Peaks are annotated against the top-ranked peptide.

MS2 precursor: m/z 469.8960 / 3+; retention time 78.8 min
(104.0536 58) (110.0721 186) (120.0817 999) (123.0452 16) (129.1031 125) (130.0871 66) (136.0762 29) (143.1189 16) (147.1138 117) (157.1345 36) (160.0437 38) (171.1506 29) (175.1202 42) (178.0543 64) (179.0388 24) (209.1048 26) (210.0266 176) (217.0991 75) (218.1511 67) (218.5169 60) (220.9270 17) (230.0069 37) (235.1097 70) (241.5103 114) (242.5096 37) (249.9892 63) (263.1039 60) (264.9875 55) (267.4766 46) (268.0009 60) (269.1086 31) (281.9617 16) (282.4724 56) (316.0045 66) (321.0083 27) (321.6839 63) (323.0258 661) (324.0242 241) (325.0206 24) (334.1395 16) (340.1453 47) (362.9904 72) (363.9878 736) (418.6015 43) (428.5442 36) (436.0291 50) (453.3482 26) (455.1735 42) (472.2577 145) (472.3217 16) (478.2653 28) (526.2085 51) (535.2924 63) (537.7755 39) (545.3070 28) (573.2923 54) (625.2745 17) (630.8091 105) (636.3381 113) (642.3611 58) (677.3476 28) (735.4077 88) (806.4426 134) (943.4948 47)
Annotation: 147.1138 is y1 +K; 218.1511 is y2 +A; 478.2653 is y4 +PY; 535.2924 is y5 +G; 636.3381 is y6 +T; 735.4077 is y7 +V; 806.4426 is y8 +A; 943.4948 is y9 +H; 472.2577 is y9++; 537.7755 is y10++ +M; 573.2923 is y11++ +A; 630.8091 is y12++ +D; 263.1039 is b2 +FD; 334.1395 is b3 +A; 129.1031 is y1-H2O; 130.0871 is y1-NH3; 235.1097 is a2; 209.1048 is int(HA); 269.1086 is int(MH); 340.1453 is int(AMH); 455.1735 is int(DAMH); 104.0536 is imm(M); 110.0721 is imm(H); 120.0817 is imm(F); 136.0762 is imm(Y)
Candidates, best first:
1. FDAMHAVTGPYAK (99%)
Modifications: none
Theoretical neutral mass: 1406.6653 Da
Error: +0.6 ppm
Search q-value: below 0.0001
Measured neutral mass: 1406.666 Da
Residues whose order the peaks leave open: P10-Y11

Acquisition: enzyme=trypsin. Mass spectrometer: Q Exactive.